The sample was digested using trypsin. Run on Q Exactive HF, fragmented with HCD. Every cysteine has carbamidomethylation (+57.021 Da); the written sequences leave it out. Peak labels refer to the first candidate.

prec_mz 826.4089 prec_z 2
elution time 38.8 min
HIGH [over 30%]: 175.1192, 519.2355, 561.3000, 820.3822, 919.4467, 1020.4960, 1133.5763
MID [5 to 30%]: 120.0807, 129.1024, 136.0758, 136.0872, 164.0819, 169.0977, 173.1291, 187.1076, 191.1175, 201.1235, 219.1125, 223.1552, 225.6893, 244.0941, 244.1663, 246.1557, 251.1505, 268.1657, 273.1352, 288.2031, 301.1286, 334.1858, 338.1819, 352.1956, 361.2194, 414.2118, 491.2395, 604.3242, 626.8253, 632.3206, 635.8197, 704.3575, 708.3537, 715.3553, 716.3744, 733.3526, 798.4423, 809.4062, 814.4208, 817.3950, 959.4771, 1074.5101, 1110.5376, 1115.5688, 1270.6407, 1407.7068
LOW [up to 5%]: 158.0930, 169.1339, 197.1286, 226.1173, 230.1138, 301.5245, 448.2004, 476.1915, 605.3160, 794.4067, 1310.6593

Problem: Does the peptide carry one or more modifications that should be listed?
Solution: Nope.

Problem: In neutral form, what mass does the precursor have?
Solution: With 1.00728 as the proton mass, (m/z − 1.00728) × 2 = 1650.803 Da.

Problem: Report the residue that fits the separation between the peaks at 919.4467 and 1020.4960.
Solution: Spacing 101.0493 -> threonine (T), residue mass 101.0477.

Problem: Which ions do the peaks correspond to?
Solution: 175.1192 [y1], 361.2194 [y3], 561.3000 [y5], 820.3822 [y8], 919.4467 [y9], 1020.4960 [y10], 1133.5763 [y11], 1270.6407 [y12], 635.8197 [y12++], 219.1125 [b2], 519.2355 [b4], 632.3206 [b5], 158.0930 [y1-NH3], 1115.5688 [y11-H2O], 626.8253 [y12-H2O++], 708.3537 [y13-H2O++], 715.3553 [b6-H2O], 814.4208 [b7-H2O], 191.1175 [a2], 491.2395 [a4], 604.3242 [a5], 817.3950 [p-H2O++], 169.0977 [internal-VS-H2O], 173.1291 [internal-TV-CO], 187.1076 [internal-VS], 201.1235 [internal-TV], 223.1552 [internal-HL-CO], 244.0941 [internal-GDA], 251.1505 [internal-HL], 273.1352 [internal-YH-CO], 301.1286 [internal-YH], 334.1858 [internal-HLT-H2O], 352.1956 [internal-HLT], 414.2118 [internal-YHL], 448.2004 [internal-FYH], 120.0807 [Imm-F], 136.0758 [Imm-Y]

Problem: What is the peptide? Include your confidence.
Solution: AFYHLTVSGDAESVR 99%

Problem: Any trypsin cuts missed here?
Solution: Zero missed sites.